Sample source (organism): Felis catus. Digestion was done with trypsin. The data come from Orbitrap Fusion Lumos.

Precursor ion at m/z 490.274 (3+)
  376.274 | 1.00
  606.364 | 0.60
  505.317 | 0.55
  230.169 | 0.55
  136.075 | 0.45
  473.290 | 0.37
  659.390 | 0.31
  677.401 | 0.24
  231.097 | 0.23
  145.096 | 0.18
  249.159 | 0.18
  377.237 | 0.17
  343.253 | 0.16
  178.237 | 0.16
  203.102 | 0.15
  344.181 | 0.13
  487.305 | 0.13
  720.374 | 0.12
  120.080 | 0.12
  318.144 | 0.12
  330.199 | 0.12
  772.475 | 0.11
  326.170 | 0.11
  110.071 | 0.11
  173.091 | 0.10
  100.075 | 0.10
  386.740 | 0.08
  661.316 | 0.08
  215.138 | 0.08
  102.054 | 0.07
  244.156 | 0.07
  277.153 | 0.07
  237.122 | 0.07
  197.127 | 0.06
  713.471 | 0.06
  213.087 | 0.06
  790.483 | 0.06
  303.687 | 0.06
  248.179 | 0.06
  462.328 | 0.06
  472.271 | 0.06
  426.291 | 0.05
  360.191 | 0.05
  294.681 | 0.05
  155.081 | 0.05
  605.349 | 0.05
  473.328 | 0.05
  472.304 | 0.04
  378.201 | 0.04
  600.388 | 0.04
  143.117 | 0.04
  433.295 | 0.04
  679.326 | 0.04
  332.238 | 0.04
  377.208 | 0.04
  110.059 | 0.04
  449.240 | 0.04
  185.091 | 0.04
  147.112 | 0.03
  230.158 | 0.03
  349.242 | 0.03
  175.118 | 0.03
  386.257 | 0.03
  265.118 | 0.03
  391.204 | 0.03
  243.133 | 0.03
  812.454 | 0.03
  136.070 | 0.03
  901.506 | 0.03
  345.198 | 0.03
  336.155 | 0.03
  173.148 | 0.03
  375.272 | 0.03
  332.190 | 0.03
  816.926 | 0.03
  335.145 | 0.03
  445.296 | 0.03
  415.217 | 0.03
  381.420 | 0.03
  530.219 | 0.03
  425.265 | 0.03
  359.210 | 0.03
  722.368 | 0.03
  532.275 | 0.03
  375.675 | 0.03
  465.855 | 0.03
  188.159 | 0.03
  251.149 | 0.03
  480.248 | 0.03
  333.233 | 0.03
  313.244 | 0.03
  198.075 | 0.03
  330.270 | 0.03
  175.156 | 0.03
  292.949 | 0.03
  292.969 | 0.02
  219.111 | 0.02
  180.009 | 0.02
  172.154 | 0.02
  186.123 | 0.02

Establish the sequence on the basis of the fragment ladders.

With a charge of 3+, the precursor at m/z 490.274 amounts to 1467.800 Da as a neutral molecule.

y series, read from the C-terminus, beginning at water plus a proton (19.018):
y1 376.274: +357.256 = K(+229.16)
y2 505.317: +129.043 = E
y3 606.364: +101.047 = T
y4 677.401: +71.037 = A
y5 790.483: +113.082 = L/I
From the last y ion to the whole peptide (MH+): 678.32 = a gap, left open

From the N-terminus, the b series, with one proton (1.007) as its origin:
b2 173.091: +172.084 = a gap that could be A + T
b3 336.155: +163.064 = Y
b4 449.240: +113.085 = L/I
b6 679.326: +230.086 = a gap that could be E + T

That gives (172.084 Da)YL(230.086 Da)LATEK(tmt); these steps do not settle the rest. Mass does not tell L from I, so L stands for either.

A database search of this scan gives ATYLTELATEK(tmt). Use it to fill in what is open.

The gap of 172.084 is AT, calculated 172.085.
The gap of 230.086 is TE, calculated 230.090.
The whole peptide comes to 1467.802 Da, against 1467.800 measured.

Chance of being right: 0.99
Peak labels:
- 102.054: imm E
- 136.075: imm Y
- 145.096: a2
- 155.081: b2-H2O
- 173.091: b2
- 197.127: int. LT-H2O
- 203.102: int. TE-CO
- 213.087: int. TE-H2O
- 215.138: int. LT
- 230.169: intact tag
- 231.097: int. TE
- 237.122: int. TY-CO
- 243.133: int. EL
- 244.156: y2-H2O++
- 249.159: int. YL-CO
- 265.118: int. TY
- 277.153: int. YL
- 294.681: y3-H2O++
- 303.687: y3++
- 318.144: b3-H2O
- 326.170: int. LTE-H2O
- 330.199: y4-H2O++
- 336.155: b3
- 344.181: int. LTE
- 360.191: int. TYL-H2O
- 376.274: y1
- 378.201: int. TYL
- 386.740: y5-H2O++
- 415.217: int. TELA
- 449.240: b4
- 487.305: y2-H2O
- 505.317: y2
- 532.275: b5-H2O
- 606.364: y3
- 659.390: y4-H2O
- 661.316: b6-H2O
- 677.401: y4
- 679.326: b6
- 772.475: y5-H2O
- 790.483: y5